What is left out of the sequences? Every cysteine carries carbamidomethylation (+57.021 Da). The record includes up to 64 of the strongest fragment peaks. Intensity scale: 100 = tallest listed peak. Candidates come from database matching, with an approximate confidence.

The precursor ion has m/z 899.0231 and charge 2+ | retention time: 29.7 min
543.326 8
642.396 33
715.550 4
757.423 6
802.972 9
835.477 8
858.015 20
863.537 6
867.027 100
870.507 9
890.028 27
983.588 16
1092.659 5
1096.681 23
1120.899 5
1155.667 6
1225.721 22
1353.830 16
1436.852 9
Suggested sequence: KPAM(+15.99)KEIIIDVPLASR
Probability correct: 99%
Mods: oxidation on M4
Chemical formula: C80H141N21O23S
Theoretical neutral mass: 1796.0230 Da
Share of listed intensity explained: 83%
Bonds covered: 8 of 15
Measured neutral mass: 1796.032 Da
Order not fixed by the main ion series: K1-M4, P12-R16
Marked peaks: 543.33 is y5+; 642.40 is y6+; 757.42 is y7+; 863.54 is b8-CH4SO+; 867.03 is parent-CH4SO++; 870.51 is y8+; 890.03 is parent-H2O++; 983.59 is y9+; 1096.68 is y10+; 1225.72 is y11+; 1353.83 is y12+; 1436.85 is y13-CH4SO+

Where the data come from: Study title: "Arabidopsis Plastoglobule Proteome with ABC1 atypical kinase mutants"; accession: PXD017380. Species of origin: Arabidopsis thaliana. The sample: strain: Col-0; time: 2.5 weeks growth; medium: soil, 16 hour photoperiod. The digesting enzyme was trypsin. Source instrument: Q Exactive.